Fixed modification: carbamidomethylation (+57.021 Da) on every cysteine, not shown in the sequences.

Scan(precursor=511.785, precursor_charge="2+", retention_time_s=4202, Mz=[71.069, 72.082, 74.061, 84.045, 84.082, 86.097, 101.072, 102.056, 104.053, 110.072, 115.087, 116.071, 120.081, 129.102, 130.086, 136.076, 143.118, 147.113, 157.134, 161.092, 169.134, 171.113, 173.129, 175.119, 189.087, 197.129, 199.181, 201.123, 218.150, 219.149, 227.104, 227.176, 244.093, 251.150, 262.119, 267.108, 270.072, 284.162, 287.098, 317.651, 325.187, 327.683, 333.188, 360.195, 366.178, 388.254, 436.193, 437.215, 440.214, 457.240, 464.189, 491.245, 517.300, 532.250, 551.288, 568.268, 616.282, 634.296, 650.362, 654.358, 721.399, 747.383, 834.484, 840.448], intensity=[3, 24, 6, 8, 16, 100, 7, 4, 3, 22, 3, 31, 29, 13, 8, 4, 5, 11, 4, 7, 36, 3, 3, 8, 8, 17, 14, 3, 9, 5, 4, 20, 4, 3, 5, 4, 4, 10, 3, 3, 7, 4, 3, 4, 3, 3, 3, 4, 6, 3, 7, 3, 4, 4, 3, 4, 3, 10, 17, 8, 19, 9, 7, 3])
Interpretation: TSLAGFLGTR (confidence 0.99)
PTMs: none
Theoretical neutral mass: 1021.5556 Da
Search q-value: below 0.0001
From protein: TrkA-C domain protein (Pden_4508, A1BAM8)
Fragment annotation: [(74.061, "a1"), (86.097, "imm(L/I)"), (120.081, "imm(F)"), (161.092, "a2"), (175.119, "y1"), (189.087, "b2"), (284.162, "b3-H2O"), (333.188, "y3"), (650.362, "y6"), (721.399, "y7"), (834.484, "y8")]

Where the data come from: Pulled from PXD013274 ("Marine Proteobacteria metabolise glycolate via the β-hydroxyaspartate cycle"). The sample analysed here came from Paracoccus denitrificans PD1222. Recorded for this sample: strain: PD1222; material: cells; time: mid-exponential phase; extract: SDS lysate, tryptic peptides (SP3). Proteins were cut into peptides with trypsin. The instrument used was Q Exactive.